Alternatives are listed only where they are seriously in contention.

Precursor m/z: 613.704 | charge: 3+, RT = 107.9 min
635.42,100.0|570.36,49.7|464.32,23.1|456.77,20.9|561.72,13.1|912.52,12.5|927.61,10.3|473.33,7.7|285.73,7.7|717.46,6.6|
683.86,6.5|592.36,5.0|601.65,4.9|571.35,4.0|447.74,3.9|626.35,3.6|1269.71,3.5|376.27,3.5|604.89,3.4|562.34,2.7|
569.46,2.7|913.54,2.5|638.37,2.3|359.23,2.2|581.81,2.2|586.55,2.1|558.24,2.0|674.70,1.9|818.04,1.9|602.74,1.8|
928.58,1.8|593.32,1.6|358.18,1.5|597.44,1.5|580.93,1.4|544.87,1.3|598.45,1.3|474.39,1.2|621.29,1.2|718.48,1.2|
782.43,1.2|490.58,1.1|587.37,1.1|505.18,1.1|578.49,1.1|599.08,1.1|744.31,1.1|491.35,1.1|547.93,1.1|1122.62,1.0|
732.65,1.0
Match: K[+229.1629]PPC[+57.0215]SLPLFPPK[+229.1629] (confidence 55%); or [+229.1629]-KPPC[+57.0215]SLPLFPPK[+229.1629] (confidence 40%)
Ions assigned for the first candidate: 285.73 (y3(2+)), 376.27 (y1), 447.74 (b6-H2O(2+)), 456.77 (b6(2+)), 464.32 (y6(2+)), 473.33 (y2), 474.39 (y2 M+1), 561.72 (b8(2+)), 570.36 (y3), 571.35 (y3 M+1), 626.35 (b9-H2O(2+)), 635.42 (b9(2+)), 717.46 (y4), 718.48 (y4 M+1), 912.52 (b6), 913.54 (b6 M+1), 927.61 (y6), 928.58 (y6 M+1), 1122.62 (b8), 1269.71 (b9)

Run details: The material is from Homo sapiens. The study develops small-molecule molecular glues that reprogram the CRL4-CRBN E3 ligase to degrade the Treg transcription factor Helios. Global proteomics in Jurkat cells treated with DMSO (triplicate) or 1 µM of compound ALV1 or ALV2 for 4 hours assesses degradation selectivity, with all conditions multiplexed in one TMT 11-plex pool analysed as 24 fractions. The enzyme used for digestion was trypsin. These are CID spectra acquired on Orbitrap Fusion Lumos. Fragment m/z values are accurate only to about 0.5.